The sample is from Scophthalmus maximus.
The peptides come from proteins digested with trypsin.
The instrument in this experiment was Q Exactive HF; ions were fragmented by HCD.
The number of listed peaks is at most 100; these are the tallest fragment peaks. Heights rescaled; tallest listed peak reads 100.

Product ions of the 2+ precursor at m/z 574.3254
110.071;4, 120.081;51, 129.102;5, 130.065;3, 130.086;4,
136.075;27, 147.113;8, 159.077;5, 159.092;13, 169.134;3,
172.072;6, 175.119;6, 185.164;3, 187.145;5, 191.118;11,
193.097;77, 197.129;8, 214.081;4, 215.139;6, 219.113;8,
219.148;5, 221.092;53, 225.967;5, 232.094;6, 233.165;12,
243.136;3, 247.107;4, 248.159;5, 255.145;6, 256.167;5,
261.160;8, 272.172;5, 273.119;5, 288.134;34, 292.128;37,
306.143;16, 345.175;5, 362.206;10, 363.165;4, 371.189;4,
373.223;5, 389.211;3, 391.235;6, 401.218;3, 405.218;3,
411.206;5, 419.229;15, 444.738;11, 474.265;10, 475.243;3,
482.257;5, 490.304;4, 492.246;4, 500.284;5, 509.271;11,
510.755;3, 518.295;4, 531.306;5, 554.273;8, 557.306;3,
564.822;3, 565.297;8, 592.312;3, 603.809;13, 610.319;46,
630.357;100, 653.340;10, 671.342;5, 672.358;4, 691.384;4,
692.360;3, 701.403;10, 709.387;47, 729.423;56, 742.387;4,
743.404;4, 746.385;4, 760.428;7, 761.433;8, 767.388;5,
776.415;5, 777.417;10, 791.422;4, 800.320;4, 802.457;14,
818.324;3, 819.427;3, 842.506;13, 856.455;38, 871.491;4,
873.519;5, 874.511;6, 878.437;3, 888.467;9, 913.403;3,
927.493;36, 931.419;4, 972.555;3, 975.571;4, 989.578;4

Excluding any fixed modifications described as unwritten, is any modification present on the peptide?
No.

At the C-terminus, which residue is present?
Residue: arginine (R).

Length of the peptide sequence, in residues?
Residue count: 11.

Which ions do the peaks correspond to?
Imm-F	120.081
b2	159.077
y1	175.119
y2-17	255.145
internal-VGV	256.167
y2	272.172
b3-18	288.134
b3	306.143
y3	373.223
a4	391.235
b4-18	401.218
b4	419.229
y4	474.265
a5	490.304
b5-18	500.284
b5	518.295
b6-18	557.306
y6	630.357
y7	729.423
y8	842.506
y9-17	972.555
y9	989.578

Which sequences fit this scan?
#1 GTFLVGVTTPR, confident
Another precursor seems to contribute: GYAFVTFNTK, 2+, precursor 574.29. Ions: y1 147.113, b2 221.092, y2 248.159, b3 292.128, y3 362.206, y4 509.271, y5 610.319, y6 709.387, y7 856.455, y8 927.493